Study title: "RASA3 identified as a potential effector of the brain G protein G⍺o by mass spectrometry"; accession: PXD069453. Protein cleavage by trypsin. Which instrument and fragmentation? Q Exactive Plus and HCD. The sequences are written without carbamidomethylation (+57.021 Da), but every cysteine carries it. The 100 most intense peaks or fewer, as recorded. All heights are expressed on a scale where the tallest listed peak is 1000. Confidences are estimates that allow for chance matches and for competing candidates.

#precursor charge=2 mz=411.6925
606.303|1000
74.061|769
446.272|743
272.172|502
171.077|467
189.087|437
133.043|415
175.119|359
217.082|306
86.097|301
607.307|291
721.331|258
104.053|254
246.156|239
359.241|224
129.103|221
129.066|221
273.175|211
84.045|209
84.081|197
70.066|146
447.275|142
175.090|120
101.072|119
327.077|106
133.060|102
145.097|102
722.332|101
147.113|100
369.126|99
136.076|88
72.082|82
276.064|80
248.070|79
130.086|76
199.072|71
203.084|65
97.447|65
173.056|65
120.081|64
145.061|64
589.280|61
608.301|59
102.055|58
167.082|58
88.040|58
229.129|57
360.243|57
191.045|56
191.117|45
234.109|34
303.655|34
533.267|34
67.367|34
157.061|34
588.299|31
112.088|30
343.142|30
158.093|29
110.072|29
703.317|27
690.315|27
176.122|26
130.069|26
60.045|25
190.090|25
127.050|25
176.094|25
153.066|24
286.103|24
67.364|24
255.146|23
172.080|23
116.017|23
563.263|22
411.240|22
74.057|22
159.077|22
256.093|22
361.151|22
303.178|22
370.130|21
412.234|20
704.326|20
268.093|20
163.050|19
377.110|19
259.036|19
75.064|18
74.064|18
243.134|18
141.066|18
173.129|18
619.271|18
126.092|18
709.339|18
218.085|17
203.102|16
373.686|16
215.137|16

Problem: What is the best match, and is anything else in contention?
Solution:
1. TDCSLAR: 0.99

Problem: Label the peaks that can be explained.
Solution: S immonium at 60.045, a1 at 74.061, a1+i at 75.064, L/I immonium at 86.097, D immonium at 88.040, R-NH3 immonium at 112.088, C(cam) immonium at 133.043, y1-NH3 at 158.093, y1 at 175.119, y1+i at 176.122, a2 at 189.087, a2+i at 190.090, b2-H2O at 199.072, b2 at 217.082, b2+i at 218.085, y2-NH3 at 229.129, y2 at 246.156, internal CS at 248.070, internal DC at 276.064, y5(2+) at 303.655, y3 at 359.241, y3+i at 360.243, b3 at 377.110, y4 at 446.272, y4+i at 447.275, y5-NH3 at 589.280, y5 at 606.303, y5+i at 607.307, y6-H2O at 703.317, y6-H2O+i at 704.326, y6 at 721.331, y6+i at 722.332

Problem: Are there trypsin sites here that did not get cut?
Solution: No missed sites.

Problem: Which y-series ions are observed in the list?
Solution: y1, y2, y3, y4, y5 and y6.